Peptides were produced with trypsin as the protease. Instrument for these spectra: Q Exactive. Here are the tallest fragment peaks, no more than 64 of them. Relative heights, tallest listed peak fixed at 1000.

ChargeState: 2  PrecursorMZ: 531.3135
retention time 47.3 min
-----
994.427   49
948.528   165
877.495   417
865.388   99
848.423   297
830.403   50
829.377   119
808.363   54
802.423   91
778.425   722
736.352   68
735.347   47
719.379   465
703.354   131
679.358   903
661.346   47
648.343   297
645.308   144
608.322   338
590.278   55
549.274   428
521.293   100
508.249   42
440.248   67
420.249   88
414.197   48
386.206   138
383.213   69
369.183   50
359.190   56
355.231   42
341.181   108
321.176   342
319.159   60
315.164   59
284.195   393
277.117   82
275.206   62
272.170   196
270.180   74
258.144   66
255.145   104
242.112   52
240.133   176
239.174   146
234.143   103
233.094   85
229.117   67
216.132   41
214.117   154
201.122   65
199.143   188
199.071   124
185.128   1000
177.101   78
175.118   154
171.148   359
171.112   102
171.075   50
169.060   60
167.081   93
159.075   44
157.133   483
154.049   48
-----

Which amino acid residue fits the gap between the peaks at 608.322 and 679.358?
The spacing comes out at 71.036. That corresponds to alanine (A), residue mass 71.037.

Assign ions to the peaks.
185.13 is b2+; 679.36 is y7+; 778.43 is y8+; 157.13 is a2+; 877.50 is y9+; 284.20 is b3+; 171.15 is VV-CO internal; 321.18 is y3+; 608.32 is y6+; 199.14 is VV internal; 240.13 is VAS-H2O internal; 948.53 is y10+; 234.14 is y2+; 171.11 is AV internal; 521.29 is y5+; 270.18 is AVV internal; 258.14 is VAS internal; 201.12 is TV internal; 359.19 is VAST internal; 661.35 is y7-H2O+; 159.08 is AS internal; 216.13 is y2-H2O+

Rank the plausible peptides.
1) LAVVASTVSSK, 99%
Likely also present: GGVEAVYNPR (2+), giving 175.12 is y1+; 214.12 is b3+; 272.17 is y2+; 414.20 is b5+; 549.27 is y4+; 648.34 is y5+; 719.38 is y6+; 848.42 is y7+